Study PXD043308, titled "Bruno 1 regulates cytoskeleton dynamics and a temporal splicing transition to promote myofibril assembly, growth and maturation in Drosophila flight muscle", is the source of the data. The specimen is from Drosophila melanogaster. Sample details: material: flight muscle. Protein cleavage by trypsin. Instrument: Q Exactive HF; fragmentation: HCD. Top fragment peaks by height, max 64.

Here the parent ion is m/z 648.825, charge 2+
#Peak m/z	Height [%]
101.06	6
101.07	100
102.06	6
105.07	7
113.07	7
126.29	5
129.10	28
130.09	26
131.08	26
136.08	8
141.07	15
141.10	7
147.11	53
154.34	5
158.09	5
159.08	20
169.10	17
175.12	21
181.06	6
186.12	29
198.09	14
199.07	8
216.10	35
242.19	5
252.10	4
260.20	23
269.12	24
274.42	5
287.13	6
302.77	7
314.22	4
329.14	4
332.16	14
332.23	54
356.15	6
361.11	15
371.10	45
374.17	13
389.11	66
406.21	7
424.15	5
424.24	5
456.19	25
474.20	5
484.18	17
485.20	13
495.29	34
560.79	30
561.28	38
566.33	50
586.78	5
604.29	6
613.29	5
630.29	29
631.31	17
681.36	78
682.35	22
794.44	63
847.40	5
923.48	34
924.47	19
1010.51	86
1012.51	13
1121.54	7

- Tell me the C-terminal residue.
  K = lysine.

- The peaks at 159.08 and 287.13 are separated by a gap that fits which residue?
  A gap of 128.05 fits glutamine (Q), residue mass 128.06.

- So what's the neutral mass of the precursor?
  It comes to 1295.635 Da, via (m/z − 1.00728) × 2.

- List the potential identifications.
  1. ASQSEIDAYK[Carbamidomethyl]K, 90%

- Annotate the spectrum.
  147.11 → y1
332.23 → y2
495.29 → y3
566.33 → y4
681.36 → y5
794.44 → y6
923.48 → y7
1010.51 → y8
159.08 → b2
287.13 → b3
374.17 → b4
129.10 → y1-H2O
130.09 → y1-NH3
314.22 → y2-H2O
1121.54 → y9-NH3
560.79 → y9-H2O 2+
561.28 → y9-NH3 2+
141.07 → b2-H2O
269.12 → b3-H2O
356.15 → b4-H2O
485.20 → b5-H2O
131.08 → a2
198.09 → internal-SQ-H2O
216.10 → internal-SQ
101.07 → Q immonium
102.06 → E immonium
136.08 → Y immonium